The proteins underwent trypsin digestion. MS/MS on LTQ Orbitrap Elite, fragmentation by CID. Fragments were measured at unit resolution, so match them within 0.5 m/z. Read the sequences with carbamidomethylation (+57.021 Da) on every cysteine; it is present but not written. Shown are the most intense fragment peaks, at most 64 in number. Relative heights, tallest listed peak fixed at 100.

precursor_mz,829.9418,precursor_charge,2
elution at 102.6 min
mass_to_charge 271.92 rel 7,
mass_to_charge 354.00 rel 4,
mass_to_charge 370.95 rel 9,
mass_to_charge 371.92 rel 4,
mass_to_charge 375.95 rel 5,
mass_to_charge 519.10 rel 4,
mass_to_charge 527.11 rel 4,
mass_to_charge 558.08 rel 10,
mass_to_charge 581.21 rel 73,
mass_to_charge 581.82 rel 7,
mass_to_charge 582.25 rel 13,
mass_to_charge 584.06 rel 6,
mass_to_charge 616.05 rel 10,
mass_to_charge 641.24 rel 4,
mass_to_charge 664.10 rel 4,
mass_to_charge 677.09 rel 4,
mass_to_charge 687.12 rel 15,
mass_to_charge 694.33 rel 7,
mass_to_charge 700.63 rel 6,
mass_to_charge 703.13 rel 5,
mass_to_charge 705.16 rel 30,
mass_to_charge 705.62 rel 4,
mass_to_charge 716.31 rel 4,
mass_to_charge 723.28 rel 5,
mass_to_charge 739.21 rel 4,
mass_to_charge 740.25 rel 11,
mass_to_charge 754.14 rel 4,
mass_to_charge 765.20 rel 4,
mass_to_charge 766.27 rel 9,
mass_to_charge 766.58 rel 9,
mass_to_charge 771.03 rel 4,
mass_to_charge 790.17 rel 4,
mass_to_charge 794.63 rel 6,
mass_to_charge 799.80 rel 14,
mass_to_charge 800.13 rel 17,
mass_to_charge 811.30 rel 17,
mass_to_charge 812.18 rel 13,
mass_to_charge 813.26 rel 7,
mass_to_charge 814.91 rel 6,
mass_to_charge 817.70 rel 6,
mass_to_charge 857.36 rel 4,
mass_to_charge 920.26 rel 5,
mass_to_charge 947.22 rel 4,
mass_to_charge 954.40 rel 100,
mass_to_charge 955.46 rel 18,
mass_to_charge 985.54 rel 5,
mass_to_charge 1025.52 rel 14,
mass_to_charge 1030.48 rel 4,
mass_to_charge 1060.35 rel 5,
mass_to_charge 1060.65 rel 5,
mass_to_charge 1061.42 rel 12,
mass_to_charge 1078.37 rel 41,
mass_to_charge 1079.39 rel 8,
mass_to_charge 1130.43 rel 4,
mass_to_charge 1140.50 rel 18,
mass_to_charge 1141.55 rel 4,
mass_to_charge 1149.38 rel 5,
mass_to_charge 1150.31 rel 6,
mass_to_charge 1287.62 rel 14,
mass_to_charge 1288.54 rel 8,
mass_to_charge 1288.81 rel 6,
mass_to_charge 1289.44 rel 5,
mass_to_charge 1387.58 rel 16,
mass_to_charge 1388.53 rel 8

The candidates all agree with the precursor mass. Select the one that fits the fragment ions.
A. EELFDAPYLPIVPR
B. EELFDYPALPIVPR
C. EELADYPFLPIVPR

A fits best.

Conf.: 99%
Annotated peaks: 271.92 y2; 370.95 y3; 519.10 b4; 581.21 y5; 616.05 b5-H2O; 677.09 a6; 687.12 b6-H2O; 694.33 y6; 705.16 b6; 857.36 y7; 947.22 b8-H2O; 954.40 y8; 955.46 y8 isotope; 1025.52 y9; 1060.35 b9-H2O; 1078.37 b9; 1079.39 b9 isotope; 1140.50 y10; 1141.55 y10 isotope; 1287.62 y11; 1288.54 b11; 1387.58 b12; 1388.53 b12 isotope